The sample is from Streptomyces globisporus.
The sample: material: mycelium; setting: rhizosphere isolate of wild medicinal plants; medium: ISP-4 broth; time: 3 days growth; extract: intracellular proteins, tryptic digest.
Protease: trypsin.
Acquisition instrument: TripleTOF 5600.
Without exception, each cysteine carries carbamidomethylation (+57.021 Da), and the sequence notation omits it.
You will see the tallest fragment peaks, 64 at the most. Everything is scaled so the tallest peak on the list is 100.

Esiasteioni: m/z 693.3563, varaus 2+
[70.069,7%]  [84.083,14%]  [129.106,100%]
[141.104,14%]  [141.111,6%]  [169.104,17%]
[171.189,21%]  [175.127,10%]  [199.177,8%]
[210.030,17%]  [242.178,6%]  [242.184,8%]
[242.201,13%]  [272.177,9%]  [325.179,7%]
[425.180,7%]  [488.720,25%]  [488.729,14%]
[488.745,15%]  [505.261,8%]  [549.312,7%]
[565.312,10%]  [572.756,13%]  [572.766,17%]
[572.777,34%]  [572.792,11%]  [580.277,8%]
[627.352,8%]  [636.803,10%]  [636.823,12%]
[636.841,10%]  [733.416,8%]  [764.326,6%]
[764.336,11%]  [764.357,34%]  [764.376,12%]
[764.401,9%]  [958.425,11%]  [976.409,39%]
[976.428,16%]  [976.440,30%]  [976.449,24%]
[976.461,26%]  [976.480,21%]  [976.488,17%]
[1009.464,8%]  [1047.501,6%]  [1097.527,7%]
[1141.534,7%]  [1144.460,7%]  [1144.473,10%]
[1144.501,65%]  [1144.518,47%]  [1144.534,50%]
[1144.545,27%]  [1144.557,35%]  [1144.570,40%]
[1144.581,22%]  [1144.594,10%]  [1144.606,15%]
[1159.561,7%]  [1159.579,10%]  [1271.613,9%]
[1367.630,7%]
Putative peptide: IKPAPDTGTSGWR
Chance of being right: 99%
Elemental formula: C61H96N18O19
Calculated mass: 1384.7099 Da
Source protein: Probable M18 family aminopeptidase 2 (apeB, A0ABN8V9X9)
Organism: Streptomyces globisporus
Precursor neutral mass: 1384.698 Da
Residues the ladder does not order: P5-D6, T7-T9, S10-R13
What each peak is: y(11) at 1144.53 | y(11)++ at 572.78 | y(9) at 976.45 | y(9)++ at 488.73 | y(7) at 764.38 | y(12)++ at 636.82 | y(9)-H2O at 958.43 | y(4) at 505.26 | b(2) at 242.18 | y(10) at 1047.50